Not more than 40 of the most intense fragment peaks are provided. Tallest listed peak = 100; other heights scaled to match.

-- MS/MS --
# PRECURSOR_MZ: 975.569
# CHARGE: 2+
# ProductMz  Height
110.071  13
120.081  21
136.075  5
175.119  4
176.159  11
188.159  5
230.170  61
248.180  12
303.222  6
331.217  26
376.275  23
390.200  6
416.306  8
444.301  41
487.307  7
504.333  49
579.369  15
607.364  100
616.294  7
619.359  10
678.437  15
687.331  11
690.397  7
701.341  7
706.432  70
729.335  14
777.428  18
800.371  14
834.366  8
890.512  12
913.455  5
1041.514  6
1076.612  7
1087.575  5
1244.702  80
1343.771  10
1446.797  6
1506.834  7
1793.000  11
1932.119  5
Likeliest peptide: [+229.1629]-TLYVPASVLSADQK[+229.1629]
Confidence: 99%
PTMs: a TMT 6/10/11-plex tag on the N-terminus and a TMT 6/10/11-plex tag on K14 | Theoretical neutral mass: 1949.1239 Da | Explained intensity: 78% | Organism: Nematostella vectensis | Residues whose order the peaks leave open: P5-A6, S7-V8
Labelled peaks: 136.075 -> immonium Y, 230.170 -> tag ion, 303.222 -> a1, 331.217 -> b1, 376.275 -> y1, 416.306 -> a2, 444.301 -> b2, 487.307 -> y2-NH3, 504.333 -> y2, 579.369 -> a3, 607.364 -> b3, 619.359 -> y3, 678.437 -> a4, 690.397 -> y4, 706.432 -> b4, 777.428 -> y5, 890.512 -> y6, 1076.612 -> y8, 1244.702 -> y10, 1343.771 -> y11, 1446.797 -> b12, 1506.834 -> y12

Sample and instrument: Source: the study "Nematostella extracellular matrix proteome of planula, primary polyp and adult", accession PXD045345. Species of origin: Nematostella vectensis. Sample conditions: material: decellularized mesoglea (extracellular matrix). Enzyme: trypsin. MS/MS acquired on Q Exactive.